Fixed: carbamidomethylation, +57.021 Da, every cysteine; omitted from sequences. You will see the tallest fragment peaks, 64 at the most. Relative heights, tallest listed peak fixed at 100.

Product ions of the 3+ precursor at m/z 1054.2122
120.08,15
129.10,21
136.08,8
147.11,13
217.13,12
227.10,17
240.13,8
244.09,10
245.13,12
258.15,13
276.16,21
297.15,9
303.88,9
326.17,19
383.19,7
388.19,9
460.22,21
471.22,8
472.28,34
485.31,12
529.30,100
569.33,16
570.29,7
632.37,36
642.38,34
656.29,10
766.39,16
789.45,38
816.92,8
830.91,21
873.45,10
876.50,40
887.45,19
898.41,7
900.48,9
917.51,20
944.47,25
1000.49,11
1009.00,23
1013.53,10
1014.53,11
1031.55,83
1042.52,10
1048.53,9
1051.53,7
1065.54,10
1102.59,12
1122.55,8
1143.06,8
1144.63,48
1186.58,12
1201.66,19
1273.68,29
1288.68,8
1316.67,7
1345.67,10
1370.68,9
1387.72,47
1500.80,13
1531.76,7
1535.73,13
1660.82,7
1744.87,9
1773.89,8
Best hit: KKEVFPFPEVSQDELNEINQFLGPVEK (0.99)
Modifications: none
Elemental formula: C145H222N34O45
Theoretical neutral mass: 3159.6128 Da
Mass error: +0.6 ppm
Backbone bonds with an ion: 21 of 26
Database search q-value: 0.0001
Protein: Complex I assembly factor ACAD9, mitochondrial (ACAD9, Q9H845)
Position in protein: 50-76
Organism: Homo sapiens
Precursor neutral mass: 3159.615 Da
Order not shown by the fragments: E3-V4, P6-F7, P8-E9, P24-V25
Peak annotations:
ion	m/z
y5	529.30
y9	1031.55
y10	1144.63
y12	1387.72
b7	876.50
y7	789.45
b5	632.37
y6	642.38
y4	472.28
y11	1273.68
b16++	944.47
b17++	1009.00
b14++	830.91
y2	276.16
b2++	129.10
y8	917.51
b10	1201.66
b15++	887.45
internal-PEV	326.17
internal-PE	227.10
b13++	766.39
immonium F	120.08
y13	1500.80
y2-H2O	258.15
y1	147.11
internal-FP-CO	217.13
b9	1102.59
internal-FP	245.13
b20++	1186.58
b4	485.31
b17-NH3++	1000.49
y9-NH3	1014.53
internal-PEVSQD	656.29
b18++	1065.54
internal-QD	244.09
y9-H2O	1013.53
y8-NH3	900.48
precursor-NH3+++	1048.53
y12-NH3	1370.68
y15	1744.87
y20++	1143.06
internal-PFPE	471.22
b19++	1122.55
b15	1773.89
b11	1288.68
b13	1531.76
b22++	1316.67
internal-PFPEV	570.29
internal-GPVE	383.19
b14	1660.82

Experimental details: Species: Homo sapiens. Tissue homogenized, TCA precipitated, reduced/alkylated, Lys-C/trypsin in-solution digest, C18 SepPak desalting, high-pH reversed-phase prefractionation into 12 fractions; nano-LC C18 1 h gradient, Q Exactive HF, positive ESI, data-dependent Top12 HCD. Sample conditions: material: right atrium biopsy; clinical group: mitral valve regurgitation; fraction: 2. Protease used: trypsin. Note that fragmentation was by HCD.